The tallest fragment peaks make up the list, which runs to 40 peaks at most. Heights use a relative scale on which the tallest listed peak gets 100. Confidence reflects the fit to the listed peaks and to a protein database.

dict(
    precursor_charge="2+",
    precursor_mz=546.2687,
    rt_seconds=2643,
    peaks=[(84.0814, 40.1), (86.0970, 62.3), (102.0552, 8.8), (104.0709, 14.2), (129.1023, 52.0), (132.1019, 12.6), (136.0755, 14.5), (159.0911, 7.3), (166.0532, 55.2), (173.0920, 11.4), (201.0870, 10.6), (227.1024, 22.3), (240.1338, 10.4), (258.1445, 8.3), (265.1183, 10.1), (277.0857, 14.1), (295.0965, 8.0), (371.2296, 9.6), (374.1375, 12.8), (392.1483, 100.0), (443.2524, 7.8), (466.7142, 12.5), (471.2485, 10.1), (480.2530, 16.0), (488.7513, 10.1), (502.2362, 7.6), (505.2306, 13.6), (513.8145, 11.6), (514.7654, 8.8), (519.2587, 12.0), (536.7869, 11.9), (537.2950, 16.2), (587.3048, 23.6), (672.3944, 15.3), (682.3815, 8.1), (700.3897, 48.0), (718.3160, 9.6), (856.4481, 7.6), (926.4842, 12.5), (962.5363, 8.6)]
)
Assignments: imm(K-NH3) at 84.08, imm(L/I) at 86.10, imm(E) at 102.06, y1 at 166.05, int. PE at 227.10, b2-H2O at 240.13, b2 at 258.14, y2-H2O at 277.09, y2 at 295.10, y3-H2O at 374.14, y3 at 392.15, int. SEIL at 443.25, y4 at 505.23, b5 at 587.30, a6 at 672.39, b6-H2O at 682.38, b6 at 700.39, b8 at 926.48
Suggested sequence: KESEILPEM[Oxidation] (very strong, 99%)
Mods: oxidation on M9 | Monoisotopic mass: 1090.5216 Da | Mass error: +1.1 ppm | Matched intensity: 62% | Protein: E3 ubiquitin-protein ligase RNF213 (RNF213, Q63HN8) | Location: 5169-5177 | Species: Homo sapiens | Measured neutral mass: 1090.523 Da | Residues whose order the peaks leave open: K1-E2, S3-I5

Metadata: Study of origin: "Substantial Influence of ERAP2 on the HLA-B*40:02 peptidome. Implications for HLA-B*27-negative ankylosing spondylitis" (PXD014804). The material is from Homo sapiens. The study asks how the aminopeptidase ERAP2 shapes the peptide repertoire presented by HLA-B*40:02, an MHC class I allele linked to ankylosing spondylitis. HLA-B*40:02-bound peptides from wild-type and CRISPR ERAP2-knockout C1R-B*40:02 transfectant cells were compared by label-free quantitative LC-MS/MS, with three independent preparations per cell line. Sample conditions: strain: HMy2.C1R transfected with HLA-B*40:02; material: B lymphoblastoid cells; extract: HLA class I-bound peptides (W6/32 immunoaffinity, acid elution). There was no protease digestion in this experiment. Acquired on Q Exactive with HCD.